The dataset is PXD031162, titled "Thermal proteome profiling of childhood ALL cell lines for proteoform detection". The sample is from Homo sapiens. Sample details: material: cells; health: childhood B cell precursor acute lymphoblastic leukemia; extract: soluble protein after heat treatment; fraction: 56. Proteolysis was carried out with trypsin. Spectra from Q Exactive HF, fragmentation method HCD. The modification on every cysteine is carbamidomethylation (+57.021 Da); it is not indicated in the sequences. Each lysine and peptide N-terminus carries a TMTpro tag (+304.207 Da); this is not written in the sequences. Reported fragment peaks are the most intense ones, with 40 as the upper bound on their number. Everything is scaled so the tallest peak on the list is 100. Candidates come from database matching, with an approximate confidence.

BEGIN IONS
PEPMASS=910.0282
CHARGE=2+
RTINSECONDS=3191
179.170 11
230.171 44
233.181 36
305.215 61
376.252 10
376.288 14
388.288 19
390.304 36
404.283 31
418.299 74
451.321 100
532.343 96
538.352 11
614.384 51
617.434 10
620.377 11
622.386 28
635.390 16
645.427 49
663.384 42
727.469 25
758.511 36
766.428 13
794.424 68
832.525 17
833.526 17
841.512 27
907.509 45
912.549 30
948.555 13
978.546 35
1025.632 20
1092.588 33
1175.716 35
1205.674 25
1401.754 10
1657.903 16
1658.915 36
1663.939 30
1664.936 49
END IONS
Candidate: INMMLANLYK (99%)
Mods: only the fixed ones
Chemical formula: C70[13C]14H141N15[15N]4O20S2
Error: +1.4 ppm
Species: Homo sapiens
Order taken from the database: none
Fragment annotation: y1 = 451.321, b2 = 532.343, b1 = 418.299, b4 = 794.424, whole tag = 305.215, y2 = 614.384, b5 = 907.509, b3 = 663.384, a1 = 390.304, b6 = 978.546, b7 = 1092.588, y5 = 912.549, y4 = 841.512, y3 = 727.469, b8 = 1205.674, y6 = 1025.632, a3 = 635.390, a4 = 766.428, y9 = 1401.754